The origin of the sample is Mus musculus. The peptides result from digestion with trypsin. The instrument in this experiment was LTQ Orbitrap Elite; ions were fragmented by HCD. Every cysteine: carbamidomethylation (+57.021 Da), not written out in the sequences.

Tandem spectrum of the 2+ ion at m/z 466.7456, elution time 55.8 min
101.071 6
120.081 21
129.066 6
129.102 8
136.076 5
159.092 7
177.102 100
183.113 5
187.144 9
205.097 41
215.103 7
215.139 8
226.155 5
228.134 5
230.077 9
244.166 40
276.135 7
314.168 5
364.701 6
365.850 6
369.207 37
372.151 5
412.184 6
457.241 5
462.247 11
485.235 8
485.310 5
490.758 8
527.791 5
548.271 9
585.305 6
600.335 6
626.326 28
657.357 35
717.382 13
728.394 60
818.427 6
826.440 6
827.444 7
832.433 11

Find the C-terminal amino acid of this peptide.
It is lysine (K).

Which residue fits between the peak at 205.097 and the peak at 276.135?
The gap comes to 71.038. The residue that fits is alanine (A), residue mass 71.037.

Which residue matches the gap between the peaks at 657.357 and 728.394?
The gap amounts to 71.037; the matching residue is alanine (A) at residue mass 71.037.

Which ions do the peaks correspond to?
m/z 244.166: y2
m/z 485.310: y4
m/z 600.335: y5
m/z 657.357: y6
m/z 728.394: y7
m/z 364.701: y7^2
m/z 205.097: b2
m/z 276.135: b3
m/z 129.102: y1-H2O
m/z 226.155: y2-H2O
m/z 177.102: a2
m/z 129.066: internal AG
m/z 372.151: internal AGDQ
m/z 101.071: immonium Q
m/z 120.081: immonium F

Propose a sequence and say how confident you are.
GFAGDQIPK
Estimated confidence: very strong, 99%

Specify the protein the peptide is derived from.
Beta-centractin (Actr1b, Q8R5C5), residues 24 to 32 (shared; other genes: 1).

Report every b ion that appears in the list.
b2 and b3.